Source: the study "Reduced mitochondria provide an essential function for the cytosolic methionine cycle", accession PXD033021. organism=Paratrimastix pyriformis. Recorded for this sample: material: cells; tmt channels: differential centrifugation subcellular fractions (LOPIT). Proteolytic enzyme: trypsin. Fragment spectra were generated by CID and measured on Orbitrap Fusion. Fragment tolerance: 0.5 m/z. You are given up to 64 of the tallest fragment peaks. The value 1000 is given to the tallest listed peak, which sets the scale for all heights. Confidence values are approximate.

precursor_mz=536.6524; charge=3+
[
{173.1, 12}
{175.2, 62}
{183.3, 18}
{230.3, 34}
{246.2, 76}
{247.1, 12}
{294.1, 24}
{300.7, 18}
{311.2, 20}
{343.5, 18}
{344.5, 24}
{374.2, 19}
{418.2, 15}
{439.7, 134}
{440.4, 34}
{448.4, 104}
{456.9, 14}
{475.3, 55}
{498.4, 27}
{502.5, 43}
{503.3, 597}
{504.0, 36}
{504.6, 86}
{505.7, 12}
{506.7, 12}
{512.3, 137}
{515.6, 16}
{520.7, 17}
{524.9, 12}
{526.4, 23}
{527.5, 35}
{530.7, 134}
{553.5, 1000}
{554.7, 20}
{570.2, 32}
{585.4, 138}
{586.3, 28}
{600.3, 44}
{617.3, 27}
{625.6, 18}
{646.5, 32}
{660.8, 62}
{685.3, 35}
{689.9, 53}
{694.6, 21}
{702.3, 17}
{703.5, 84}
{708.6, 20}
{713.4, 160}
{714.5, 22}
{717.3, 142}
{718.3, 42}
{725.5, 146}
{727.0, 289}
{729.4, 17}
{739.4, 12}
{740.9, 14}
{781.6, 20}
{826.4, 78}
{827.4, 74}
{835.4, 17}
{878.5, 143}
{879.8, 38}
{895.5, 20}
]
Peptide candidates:
1. (tmt)-SGEPIPGRPISLR	confident
Molecular formula: C68[13C]4H123N20[15N]O20
Calculated monoisotopic mass: 1606.9358 Da
Precursor mass error: -0.3 ppm
Backbone bonds with an ion: 7 of 12
Source protein: Actin-binding protein F (PAPYR_115, A0ABQ8UXR4)
Protein's organism: Paratrimastix pyriformis
Precursor neutral mass: 1606.935 Da
Fragment assignments:
[
{173.1, 12} = unknown
{175.2, 62} = y1
{183.3, 18} = unknown
{230.3, 34} = unknown
{246.2, 76} = unknown
{247.1, 12} = unknown
{294.1, 24} = unknown
{300.7, 18} = unknown
{311.2, 20} = unknown
{343.5, 18} = unknown
{344.5, 24} = unknown
{374.2, 19} = unknown
{418.2, 15} = unknown
{439.7, 134} = y8-NH3++ or y8-H2O++
{440.4, 34} = unknown
{448.4, 104} = y8++
{456.9, 14} = unknown
{475.3, 55} = a3
{498.4, 27} = unknown
{502.5, 43} = unknown
{503.3, 597} = b3
{504.0, 36} = unknown
{504.6, 86} = y9++
{505.7, 12} = unknown
{506.7, 12} = unknown
{512.3, 137} = b8++
{515.6, 16} = unknown
{520.7, 17} = unknown
{524.9, 12} = unknown
{526.4, 23} = unknown
{527.5, 35} = unknown
{530.7, 134} = parent-H2O+++
{553.5, 1000} = y10++
{554.7, 20} = unknown
{570.2, 32} = unknown
{585.4, 138} = y5
{586.3, 28} = y5 M+1
{600.3, 44} = b4
{617.3, 27} = unknown
{625.6, 18} = unknown
{646.5, 32} = y12++
{660.8, 62} = b11++
{685.3, 35} = unknown
{689.9, 53} = unknown
{694.6, 21} = unknown
{702.3, 17} = unknown
{703.5, 84} = unknown
{708.6, 20} = unknown
{713.4, 160} = b5
{714.5, 22} = b5 M+1
{717.3, 142} = b12++
{718.3, 42} = unknown
{725.5, 146} = unknown
{727.0, 289} = unknown
{729.4, 17} = unknown
{739.4, 12} = unknown
{740.9, 14} = unknown
{781.6, 20} = unknown
{826.4, 78} = unknown
{827.4, 74} = unknown
{835.4, 17} = unknown
{878.5, 143} = y8-NH3
{879.8, 38} = unknown
{895.5, 20} = y8
]